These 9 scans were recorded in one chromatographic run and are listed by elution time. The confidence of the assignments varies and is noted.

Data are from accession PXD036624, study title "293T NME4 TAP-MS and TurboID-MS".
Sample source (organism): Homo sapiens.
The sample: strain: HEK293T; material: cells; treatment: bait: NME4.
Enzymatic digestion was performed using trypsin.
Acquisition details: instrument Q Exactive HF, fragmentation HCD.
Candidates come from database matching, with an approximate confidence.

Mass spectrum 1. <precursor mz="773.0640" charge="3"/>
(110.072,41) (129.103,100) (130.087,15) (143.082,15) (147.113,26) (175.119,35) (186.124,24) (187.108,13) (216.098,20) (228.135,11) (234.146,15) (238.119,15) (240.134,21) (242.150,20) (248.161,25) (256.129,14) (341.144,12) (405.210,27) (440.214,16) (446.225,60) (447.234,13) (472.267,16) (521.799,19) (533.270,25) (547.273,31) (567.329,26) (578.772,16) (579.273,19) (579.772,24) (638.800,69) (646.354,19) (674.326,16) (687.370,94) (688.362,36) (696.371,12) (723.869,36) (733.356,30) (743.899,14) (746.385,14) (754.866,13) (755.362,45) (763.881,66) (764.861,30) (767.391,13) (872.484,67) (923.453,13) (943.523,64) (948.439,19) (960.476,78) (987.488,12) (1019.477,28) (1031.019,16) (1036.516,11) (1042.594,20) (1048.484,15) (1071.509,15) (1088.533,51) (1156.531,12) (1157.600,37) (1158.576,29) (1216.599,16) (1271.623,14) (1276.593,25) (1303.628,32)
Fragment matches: [(175.119, "y1 +R"), (405.210, "y3 +TE"), (533.270, "y4 +Q"), (646.354, "y5 +L"), (960.476, "y8 +GEQ"), (1088.533, "y9 +Q"), (1216.599, "y10 +Q"), (1303.628, "y11 +S"), (1071.509, "y9-NH3"), (763.881, "y14-H2O++"), (216.098, "a2"), (242.150, "int(AAV)")]
Matches:
- ENQELRAAVSQQGEQLQTER via the M+3 peak | likely
- EN[Deamidated]QELRAAVSQQGEQLQTER via the M+2 peak | unlikely
- ENQ[Deamidated]ELRAAVSQQGEQLQTER via the M+2 peak | unlikely
A deamidated peptide is hard to tell from a heavier isotope of the unmodified one.

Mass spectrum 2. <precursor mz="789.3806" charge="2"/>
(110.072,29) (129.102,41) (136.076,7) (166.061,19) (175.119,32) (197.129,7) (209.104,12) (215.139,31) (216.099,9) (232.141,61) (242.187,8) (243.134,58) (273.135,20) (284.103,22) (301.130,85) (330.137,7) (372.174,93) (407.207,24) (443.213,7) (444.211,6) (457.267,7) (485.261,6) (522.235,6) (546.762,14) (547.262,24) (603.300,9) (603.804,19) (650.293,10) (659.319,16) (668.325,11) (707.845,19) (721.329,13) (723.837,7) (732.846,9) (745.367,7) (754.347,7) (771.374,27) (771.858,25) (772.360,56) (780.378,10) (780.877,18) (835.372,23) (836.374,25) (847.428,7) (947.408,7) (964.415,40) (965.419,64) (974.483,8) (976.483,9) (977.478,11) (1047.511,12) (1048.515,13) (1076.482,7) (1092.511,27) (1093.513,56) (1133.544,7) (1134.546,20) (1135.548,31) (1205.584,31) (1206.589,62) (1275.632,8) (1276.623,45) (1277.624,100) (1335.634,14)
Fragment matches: nothing assigned
Matches: no reliable match

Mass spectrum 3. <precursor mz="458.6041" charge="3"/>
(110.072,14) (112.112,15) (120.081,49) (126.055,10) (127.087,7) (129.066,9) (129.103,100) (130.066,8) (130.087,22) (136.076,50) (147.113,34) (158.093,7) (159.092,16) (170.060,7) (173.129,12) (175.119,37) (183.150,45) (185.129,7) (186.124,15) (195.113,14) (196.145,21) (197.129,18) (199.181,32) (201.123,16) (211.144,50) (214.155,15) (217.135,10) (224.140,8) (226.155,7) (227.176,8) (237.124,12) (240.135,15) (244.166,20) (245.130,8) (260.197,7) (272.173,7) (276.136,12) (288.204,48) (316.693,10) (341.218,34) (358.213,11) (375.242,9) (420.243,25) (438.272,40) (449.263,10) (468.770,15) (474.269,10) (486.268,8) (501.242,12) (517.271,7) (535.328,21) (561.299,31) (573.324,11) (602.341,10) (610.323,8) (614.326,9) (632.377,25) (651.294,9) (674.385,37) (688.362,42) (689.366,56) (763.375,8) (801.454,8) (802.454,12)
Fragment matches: [(147.113, "y1 +K"), (244.166, "y2 +P"), (341.218, "y3 +P"), (438.272, "y4 +P"), (535.328, "y5 +P"), (632.377, "y6 +P"), (316.693, "y6++"), (211.144, "b2 +[Delta:H(2)C(2)]-LA"), (358.213, "b3 +F"), (486.268, "b4 +Q"), (614.326, "b5 +Q"), (420.243, "b7++ +KP"), (468.770, "b8++ +P"), (129.103, "y1-H2O"), (130.087, "y1-NH3"), (226.155, "y2-H2O"), (112.112, "a1"), (183.150, "a2"), (120.081, "immonium F")]
Matches:
- [Delta:H(2)C(2)]-LAFQQKPPPPPK | probable

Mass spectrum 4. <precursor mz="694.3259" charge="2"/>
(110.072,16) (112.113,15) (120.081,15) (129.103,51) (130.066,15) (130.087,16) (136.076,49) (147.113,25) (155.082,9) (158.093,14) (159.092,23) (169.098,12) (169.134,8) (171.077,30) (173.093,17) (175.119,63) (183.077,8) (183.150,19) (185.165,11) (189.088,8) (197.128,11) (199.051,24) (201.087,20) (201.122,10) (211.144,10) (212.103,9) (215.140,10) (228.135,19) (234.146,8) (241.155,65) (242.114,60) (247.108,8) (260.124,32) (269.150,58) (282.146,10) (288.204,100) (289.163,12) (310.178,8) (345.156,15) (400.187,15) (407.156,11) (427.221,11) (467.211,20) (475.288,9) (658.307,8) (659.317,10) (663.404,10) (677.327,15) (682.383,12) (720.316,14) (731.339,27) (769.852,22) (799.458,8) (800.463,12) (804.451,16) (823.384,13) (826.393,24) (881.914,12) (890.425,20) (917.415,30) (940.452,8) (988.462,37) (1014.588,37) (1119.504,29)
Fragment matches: [(175.119, "y1 +R"), (289.163, "y2 +N"), (731.339, "y6"), (988.462, "y8 +AW"), (1119.504, "y9 +M"), (269.150, "b2 +[Delta:H(2)C(2)]-EL"), (400.187, "b3 +M"), (158.093, "y1-NH3"), (241.155, "a2"), (159.092, "immonium W")]
Matches:
- [Delta:H(2)C(2)]-ELMAWNQAENR | probable

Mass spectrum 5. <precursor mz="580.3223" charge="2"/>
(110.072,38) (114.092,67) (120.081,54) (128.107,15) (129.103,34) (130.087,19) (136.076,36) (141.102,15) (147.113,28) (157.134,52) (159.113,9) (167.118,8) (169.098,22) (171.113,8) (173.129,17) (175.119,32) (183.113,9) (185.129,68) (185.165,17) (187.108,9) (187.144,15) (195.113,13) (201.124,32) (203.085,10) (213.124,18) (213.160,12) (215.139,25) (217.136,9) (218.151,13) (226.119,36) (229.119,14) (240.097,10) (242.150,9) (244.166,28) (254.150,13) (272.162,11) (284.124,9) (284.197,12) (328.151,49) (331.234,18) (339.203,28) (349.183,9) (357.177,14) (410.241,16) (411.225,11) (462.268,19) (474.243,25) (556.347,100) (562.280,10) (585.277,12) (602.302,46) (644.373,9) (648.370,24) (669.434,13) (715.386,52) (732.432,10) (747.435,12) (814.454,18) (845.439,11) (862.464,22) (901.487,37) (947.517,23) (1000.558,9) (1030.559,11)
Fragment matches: [(147.113, "y1 +K"), (218.151, "y2 +A"), (331.234, "y3 +L"), (556.347, "y5 +PQ"), (669.434, "y6 +I"), (947.517, "y8 +DY"), (213.124, "b2 +[Acetyl]-VA"), (328.151, "b3 +D"), (129.103, "y1-H2O"), (130.087, "y1-NH3"), (201.124, "y2-NH3"), (1000.558, "y9-H2O"), (195.113, "b2-H2O"), (114.092, "a1"), (185.129, "a2"), (339.203, "int(IPQ)"), (410.241, "int(PQLA)"), (136.076, "immonium Y")]
Matches:
- [Acetyl]-VADYIPQLAK | probable

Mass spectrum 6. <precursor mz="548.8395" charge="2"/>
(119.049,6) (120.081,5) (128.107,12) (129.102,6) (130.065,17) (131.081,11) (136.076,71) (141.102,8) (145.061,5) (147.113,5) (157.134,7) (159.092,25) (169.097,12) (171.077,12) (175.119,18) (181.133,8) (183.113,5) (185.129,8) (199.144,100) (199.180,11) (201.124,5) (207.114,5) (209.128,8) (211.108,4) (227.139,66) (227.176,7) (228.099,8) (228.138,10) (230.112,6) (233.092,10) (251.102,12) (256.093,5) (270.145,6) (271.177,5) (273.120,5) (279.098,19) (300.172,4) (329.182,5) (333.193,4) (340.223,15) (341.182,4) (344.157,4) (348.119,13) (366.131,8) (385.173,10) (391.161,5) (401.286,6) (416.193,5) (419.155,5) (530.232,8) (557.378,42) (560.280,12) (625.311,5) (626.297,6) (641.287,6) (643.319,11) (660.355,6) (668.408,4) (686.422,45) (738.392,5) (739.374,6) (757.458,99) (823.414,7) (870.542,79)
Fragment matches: [(175.119, "y1 +R"), (401.286, "y3 +IL"), (557.378, "y5 +GV"), (686.422, "y6 +E"), (757.458, "y7 +A"), (870.542, "y8 +L"), (227.139, "b2 +[Acetyl]-AL"), (340.223, "b3 +L"), (271.177, "y2-NH3"), (668.408, "y6-H2O"), (209.128, "b2-H2O"), (199.144, "a2"), (157.134, "int(LA-CO)"), (185.129, "int(LA)"), (199.180, "int(LL-CO)"), (227.176, "int(LL)")]
Matches:
- [Acetyl]-ALLAEGVILR | probable

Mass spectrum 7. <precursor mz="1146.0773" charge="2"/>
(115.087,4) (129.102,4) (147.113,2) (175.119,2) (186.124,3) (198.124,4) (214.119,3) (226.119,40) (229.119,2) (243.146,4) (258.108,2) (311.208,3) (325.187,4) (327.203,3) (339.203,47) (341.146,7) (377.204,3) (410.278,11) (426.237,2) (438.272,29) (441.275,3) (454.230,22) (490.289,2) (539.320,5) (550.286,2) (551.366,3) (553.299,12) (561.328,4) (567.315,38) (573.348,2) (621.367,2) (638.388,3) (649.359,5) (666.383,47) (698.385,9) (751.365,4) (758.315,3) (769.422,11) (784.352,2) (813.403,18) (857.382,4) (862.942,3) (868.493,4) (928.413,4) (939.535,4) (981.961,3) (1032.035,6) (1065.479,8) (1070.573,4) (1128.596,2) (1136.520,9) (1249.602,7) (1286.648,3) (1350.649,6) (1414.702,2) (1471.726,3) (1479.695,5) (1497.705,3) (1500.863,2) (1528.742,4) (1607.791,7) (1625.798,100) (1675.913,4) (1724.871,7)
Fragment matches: [(147.113, "y1 +K"), (377.204, "y3 +TE"), (490.289, "y4 +L"), (561.328, "y5 +A"), (698.385, "y6 +H"), (769.422, "y7 +A"), (868.493, "y8 +V"), (939.535, "y9 +A"), (1070.573, "y10 +M"), (1286.648, "y12 +SE"), (1414.702, "y14 +GA"), (1471.726, "y15 +G"), (1528.742, "y16 +G"), (1625.798, "y17 +P"), (813.403, "y17++"), (1724.871, "y18 +V"), (862.942, "y18++"), (1032.035, "y21++ +PQL"), (229.119, "b2 +LD"), (454.230, "b4 +PQ"), (567.315, "b5 +L"), (666.383, "b6 +V"), (129.102, "y1-H2O"), (1607.791, "y17-H2O"), (550.286, "b5-NH3"), (649.359, "b6-NH3"), (426.237, "a4"), (539.320, "a5"), (638.388, "a6"), (198.124, "int(PQ-CO)"), (226.119, "int(PQ)"), (339.203, "int(PQL)"), (341.146, "int(DPQ)"), (438.272, "int(PQLV)")]
Matches:
- LDPQLVPGGGASEMAVAHALTEK | probable

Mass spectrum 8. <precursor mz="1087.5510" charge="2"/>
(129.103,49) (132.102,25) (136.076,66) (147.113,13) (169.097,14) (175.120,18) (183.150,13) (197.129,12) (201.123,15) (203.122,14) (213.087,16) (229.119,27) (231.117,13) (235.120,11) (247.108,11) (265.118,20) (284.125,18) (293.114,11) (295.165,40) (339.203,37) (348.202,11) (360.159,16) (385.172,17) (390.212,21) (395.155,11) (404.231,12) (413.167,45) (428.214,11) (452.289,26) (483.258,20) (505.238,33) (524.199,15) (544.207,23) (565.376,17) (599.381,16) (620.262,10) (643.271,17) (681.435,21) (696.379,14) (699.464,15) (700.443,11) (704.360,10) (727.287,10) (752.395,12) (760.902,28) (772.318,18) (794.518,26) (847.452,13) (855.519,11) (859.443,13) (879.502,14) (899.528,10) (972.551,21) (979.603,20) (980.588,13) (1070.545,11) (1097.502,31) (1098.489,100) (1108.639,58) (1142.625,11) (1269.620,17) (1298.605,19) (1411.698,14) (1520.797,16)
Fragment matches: [(132.102, "y1 +L"), (295.165, "y2 +Y"), (681.435, "b6"), (794.518, "b7 +L"), (979.603, "b9 +GQ"), (1108.639, "b10 +E"), (696.379, "b13++ +PDA"), (1520.797, "b14 +E"), (760.902, "b14++"), (752.395, "b14-NH3++"), (284.125, "int(PDA)"), (339.203, "int(PIQ)"), (360.159, "int(EMV)"), (413.167, "int(EPDA)"), (428.214, "int(LGQE)"), (452.289, "int(PIQI)"), (544.207, "int(PDAEM)"), (565.376, "int(PIQIL)"), (136.076, "immonium Y")]
Matches:
- KTPIQILGQEPDAEMVEYL | probable

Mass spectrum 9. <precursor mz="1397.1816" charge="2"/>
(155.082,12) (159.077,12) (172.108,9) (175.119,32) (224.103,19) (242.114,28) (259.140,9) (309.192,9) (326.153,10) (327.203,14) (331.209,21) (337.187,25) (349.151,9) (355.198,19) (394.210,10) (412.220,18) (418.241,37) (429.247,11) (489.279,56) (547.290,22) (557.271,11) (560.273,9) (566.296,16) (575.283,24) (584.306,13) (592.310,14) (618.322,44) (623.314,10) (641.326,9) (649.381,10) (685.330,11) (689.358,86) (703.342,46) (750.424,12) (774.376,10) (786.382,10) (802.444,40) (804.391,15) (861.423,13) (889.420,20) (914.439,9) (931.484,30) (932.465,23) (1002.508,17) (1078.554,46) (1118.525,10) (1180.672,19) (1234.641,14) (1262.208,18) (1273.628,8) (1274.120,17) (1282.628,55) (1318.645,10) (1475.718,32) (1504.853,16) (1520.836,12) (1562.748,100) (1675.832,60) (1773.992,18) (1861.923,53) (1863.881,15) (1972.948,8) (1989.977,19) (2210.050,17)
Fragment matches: [(175.119, "y1 +R"), (331.209, "y3 +GV"), (418.241, "y4 +S"), (489.279, "y5 +A"), (618.322, "y6 +E"), (689.358, "y7 +A"), (802.444, "y8 +I"), (931.484, "y9 +E"), (1078.554, "y10 +F"), (1234.641, "y12 +GV"), (1475.718, "y15 +D[Dehydrated]GS"), (1562.748, "y16 +S"), (1675.832, "y17 +L"), (1861.923, "y18 +W"), (1989.977, "y19 +Q"), (2210.050, "y21 +GY"), (1282.628, "y25++"), (159.077, "b2 +SA"), (584.306, "b7"), (641.326, "b8 +G"), (804.391, "b9 +Y"), (1118.525, "b11 +QW"), (1318.645, "b13 +LS"), (1972.948, "y19-NH3"), (1273.628, "y25-H2O++"), (1274.120, "y25-NH3++"), (566.296, "b7-H2O"), (623.314, "b8-H2O"), (786.382, "b9-H2O"), (914.439, "b10-H2O"), (155.082, "int(PG)"), (224.103, "int(PGS-H2O)"), (242.114, "int(PGS)"), (349.151, "int(GYQ)"), (355.198, "int(PGSL)"), (412.220, "int(PGSLG)"), (575.283, "int(PGSLGY)")]
Matches:
- SAAPGSLGYQWLSD[Dehydrated]GSGVFEIAEASGVR | possible
- SAAPGSLGYQWLSDGS[Dehydrated]GVFEIAEASGVR | unlikely
The doubt is over which residue is modified.